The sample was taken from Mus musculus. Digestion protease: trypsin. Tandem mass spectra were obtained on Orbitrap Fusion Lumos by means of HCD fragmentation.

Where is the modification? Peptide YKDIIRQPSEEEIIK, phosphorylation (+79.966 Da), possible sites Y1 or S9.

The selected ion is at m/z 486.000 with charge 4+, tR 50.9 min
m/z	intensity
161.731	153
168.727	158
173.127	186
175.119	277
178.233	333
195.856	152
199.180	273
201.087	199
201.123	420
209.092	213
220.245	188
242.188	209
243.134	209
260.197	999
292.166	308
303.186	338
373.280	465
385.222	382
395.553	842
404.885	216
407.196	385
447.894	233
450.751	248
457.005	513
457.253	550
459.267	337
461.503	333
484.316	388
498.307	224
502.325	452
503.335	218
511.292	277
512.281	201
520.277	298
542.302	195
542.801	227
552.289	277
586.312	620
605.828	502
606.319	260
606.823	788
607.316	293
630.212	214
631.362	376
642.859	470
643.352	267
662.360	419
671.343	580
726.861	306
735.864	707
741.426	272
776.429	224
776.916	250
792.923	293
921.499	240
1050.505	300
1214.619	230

It is on S9, making the peptide YKDIIRQPS[Phospho]EEEIIK. Looking at b2 at 292.166, b3 at 407.196 and b7^2+ at 459.267, the match is with S9, not with Y1.

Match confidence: 0.99
Interpreted peaks: 260.197 is y2 +IK | 373.280 is y3 +I | 502.325 is y4 +E | 631.362 is y5 +E | 292.166 is b2 +YK | 407.196 is b3 +D | 520.277 is b4 +I | 459.267 is b7^2+ +IRQ | 242.188 is y2-H2O | 484.316 is y4-H2O | 605.828 is y10-H3PO4^2+ | 662.360 is y11-H3PO4^2+ | 776.429 is y13-H3PO4^2+ | 450.751 is b7-NH3^2+ | 542.302 is b9-H3PO4^2+ | 606.823 is b10-H3PO4^2+ | 671.343 is b11-H3PO4^2+ | 735.864 is b12-H3PO4^2+ | 461.503 is precursor-H3PO4^4+ | 243.134 is int. EI | 498.307 is int. DIIR | 542.801 is b9-H3PO4^2+ isotope